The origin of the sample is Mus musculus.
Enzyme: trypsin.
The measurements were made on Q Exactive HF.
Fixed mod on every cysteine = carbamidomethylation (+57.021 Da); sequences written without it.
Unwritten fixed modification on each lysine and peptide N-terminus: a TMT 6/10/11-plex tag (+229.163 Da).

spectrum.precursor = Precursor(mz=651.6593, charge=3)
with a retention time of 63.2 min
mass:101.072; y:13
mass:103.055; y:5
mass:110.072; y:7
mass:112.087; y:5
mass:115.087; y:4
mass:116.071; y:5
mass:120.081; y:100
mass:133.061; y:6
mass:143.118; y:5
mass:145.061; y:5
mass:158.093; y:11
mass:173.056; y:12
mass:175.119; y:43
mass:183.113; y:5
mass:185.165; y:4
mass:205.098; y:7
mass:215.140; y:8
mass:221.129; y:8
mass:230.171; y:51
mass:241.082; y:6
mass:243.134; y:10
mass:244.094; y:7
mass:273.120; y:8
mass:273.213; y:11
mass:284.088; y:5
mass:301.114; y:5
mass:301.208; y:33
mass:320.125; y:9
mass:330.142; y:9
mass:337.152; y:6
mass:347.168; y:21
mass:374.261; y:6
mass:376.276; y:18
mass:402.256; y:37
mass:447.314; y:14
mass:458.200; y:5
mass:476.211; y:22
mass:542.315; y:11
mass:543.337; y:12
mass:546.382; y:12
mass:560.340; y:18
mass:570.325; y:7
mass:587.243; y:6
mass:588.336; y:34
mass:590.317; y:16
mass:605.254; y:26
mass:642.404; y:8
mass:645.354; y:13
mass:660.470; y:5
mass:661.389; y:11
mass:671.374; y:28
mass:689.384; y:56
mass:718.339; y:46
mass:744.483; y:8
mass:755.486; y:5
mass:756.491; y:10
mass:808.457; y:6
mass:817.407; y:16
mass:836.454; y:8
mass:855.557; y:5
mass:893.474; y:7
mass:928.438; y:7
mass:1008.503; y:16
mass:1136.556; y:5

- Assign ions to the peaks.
  - 101.072: Q immonium
- 112.087: R-17 immonium
- 120.081: F immonium
- 145.061: int(GD-28)
- 158.093: y(1)-17
- 173.056: int(GD)
- 175.119: y(1)
- 205.098: int(FG)
- 215.140: int(LE-28)
- 230.171: intact tag
- 243.134: int(LE)
- 244.094: int(DQ)
- 273.120: y(2)-17
- 273.213: a(1)
- 301.114: int(GDQ)
- 301.208: b(1)
- 320.125: int(FGD)
- 330.142: y(3)-17
- 347.168: y(3)
- 374.261: a(2)
- 402.256: b(2)
- 458.200: y(4)-18
- 476.211: y(4)
- 560.340: a(3)
- 570.325: b(3)-18
- 587.243: y(5)-18
- 588.336: b(3)
- 605.254: y(5)
- 661.389: a(4)
- 671.374: b(4)-18
- 689.384: b(4)
- 718.339: y(6)
- 808.457: a(5)
- 817.407: y(7)
- 836.454: b(5)
- 893.474: b(6)
- 928.438: y(8)-17
- 1008.503: b(7)
- 1136.556: b(8)

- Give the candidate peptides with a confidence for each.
  ATWTFGDQVLEEGDR (99%)